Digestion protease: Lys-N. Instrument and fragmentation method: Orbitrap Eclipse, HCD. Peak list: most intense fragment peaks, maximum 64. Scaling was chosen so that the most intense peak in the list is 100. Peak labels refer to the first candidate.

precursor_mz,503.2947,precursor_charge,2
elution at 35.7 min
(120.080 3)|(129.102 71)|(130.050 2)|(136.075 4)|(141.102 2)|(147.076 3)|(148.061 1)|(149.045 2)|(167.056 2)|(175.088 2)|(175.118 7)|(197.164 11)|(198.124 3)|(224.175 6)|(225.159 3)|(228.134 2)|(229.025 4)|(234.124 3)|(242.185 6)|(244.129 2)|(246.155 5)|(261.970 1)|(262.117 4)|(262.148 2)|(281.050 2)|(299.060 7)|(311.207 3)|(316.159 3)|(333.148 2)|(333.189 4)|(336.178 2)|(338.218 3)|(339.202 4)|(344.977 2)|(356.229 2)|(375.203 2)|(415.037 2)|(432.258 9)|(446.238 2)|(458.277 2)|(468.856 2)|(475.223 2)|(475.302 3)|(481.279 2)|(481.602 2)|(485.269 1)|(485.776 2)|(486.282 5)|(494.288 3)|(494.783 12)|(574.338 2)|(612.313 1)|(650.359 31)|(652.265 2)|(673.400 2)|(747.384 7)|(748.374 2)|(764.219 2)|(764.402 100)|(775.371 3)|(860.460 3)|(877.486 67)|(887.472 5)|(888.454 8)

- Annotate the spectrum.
  y1+ 175.118; y2+ 262.148; y3+ 333.189; y4+ 432.258; y6+ 650.359; y7+ 764.402; y8+ 877.486; b2+ 242.185; b3+ 356.229; b5+ 574.338; b6+ 673.400; y3-NH3+ 316.159; y7-NH3+ 747.384; y8-NH3+ 860.460; b2-H2O+ 224.175; b2-NH3+ 225.159; b3-H2O+ 338.218; b3-NH3+ 339.202; prec-H2O++ 494.288; prec-NH3++ 494.783; int LN 228.134; int NF-CO 234.124; int NF 262.117; int LNF 375.203; int LNFA 446.238; immonium F 120.080

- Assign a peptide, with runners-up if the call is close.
  KLNFAVASR, probability 99%

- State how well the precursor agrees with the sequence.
  theoretical_mz=503.2956; error=-1.9 ppm.

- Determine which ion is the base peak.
  The signal at m/z 764.402 is annotated y7+: the last 7 residues (NFAVASR), charge 1+.

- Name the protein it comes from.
  Protein disulfide-isomerase A3 (PDIA3, P30101), residues 296 to 304.

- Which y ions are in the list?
  y1, y2, y3, y4, y6, y7 and y8.